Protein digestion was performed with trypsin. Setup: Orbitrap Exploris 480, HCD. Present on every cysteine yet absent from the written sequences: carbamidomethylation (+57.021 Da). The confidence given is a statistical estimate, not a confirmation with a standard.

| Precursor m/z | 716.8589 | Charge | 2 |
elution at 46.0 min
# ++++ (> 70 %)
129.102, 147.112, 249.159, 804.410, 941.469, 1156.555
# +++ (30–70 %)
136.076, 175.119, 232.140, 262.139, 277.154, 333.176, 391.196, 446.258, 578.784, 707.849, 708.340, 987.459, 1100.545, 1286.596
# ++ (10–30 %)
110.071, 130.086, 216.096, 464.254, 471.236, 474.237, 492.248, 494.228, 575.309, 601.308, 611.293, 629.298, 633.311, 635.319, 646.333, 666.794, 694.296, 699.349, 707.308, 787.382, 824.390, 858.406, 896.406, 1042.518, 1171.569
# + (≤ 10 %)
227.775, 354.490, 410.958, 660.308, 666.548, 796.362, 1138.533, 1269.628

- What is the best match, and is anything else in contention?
  YINTHSAAEIADK, high, 99%

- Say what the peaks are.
  110.071: imm(H), 129.102: y1-18, 130.086: y1-17, 136.076: imm(Y), 147.112: y1, 216.096: internal NT, 249.159: a2, 262.139: y2, 277.154: b2, 333.176: y3, 391.196: b3, 446.258: y4, 471.236: y9^2, 474.237: b4-18, 492.248: b4, 494.228: b9^2, 575.309: y5, 578.784: y11^2, 601.308: a5, 611.293: b5-18, 629.298: b5, 635.319: y12^2, 646.333: y6, 707.849: p-18^2, 708.340: p-17^2, 787.382: b7, 804.410: y8, 858.406: b8, 941.469: y9, 987.459: b9, 1042.518: y10, 1100.545: b10, 1138.533: y11-18, 1156.555: y11, 1171.569: b11, 1269.628: y12, 1286.596: b12

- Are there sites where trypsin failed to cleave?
  Zero missed sites.

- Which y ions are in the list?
  y1, y2, y3, y4, y5, y6, y8, y9, y10, y11 and y12.

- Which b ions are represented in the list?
  b2, b3, b4, b5, b7, b8, b9, b10, b11 and b12.